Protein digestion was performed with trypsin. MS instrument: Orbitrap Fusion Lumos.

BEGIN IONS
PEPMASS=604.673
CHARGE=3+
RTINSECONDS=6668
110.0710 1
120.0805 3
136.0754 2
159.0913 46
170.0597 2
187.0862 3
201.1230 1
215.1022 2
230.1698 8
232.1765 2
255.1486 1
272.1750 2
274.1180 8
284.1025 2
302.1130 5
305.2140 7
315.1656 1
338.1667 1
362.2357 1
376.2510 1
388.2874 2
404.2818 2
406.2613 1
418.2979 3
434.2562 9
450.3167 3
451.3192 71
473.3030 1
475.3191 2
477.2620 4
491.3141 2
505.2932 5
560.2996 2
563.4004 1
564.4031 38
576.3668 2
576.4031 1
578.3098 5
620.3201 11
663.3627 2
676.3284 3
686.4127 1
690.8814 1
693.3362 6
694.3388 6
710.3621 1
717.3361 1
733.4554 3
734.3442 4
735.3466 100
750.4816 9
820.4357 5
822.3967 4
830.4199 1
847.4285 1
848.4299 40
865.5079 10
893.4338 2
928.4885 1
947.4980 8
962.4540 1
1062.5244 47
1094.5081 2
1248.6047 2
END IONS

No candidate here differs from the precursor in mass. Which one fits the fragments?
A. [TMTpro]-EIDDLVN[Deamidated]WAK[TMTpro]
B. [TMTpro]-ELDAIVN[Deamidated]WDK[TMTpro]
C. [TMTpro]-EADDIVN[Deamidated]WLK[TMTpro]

Best fit: C
Ion types: b and y; matched: 2 for A, 2 for B and 12 for C.

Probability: 0.99
Annotation:
| m/z | ion |
|---|---|
| 735.35 | b4 |
| 451.32 | y1 |
| 1062.52 | b7 |
| 159.09 | imm. W |
| 848.43 | b5 |
| 564.40 | y2 |
| 620.32 | b3 |
| 865.51 | y4 |
| 434.26 | b1 |
| 750.48 | y3 |
| 947.50 | b6 |
| 274.12 | internal N[Deamidated]W-CO |
| 305.21 | whole tag |
| 505.29 | b2 |
| 302.11 | internal N[Deamidated]W |
| 820.44 | a5 |
| 733.46 | y3-NH3 |
| 1248.60 | b8 |
| 215.10 | internal VN[Deamidated] |
| 717.34 | b4-H2O |
| 830.42 | b5-H2O |
| 406.26 | a1 |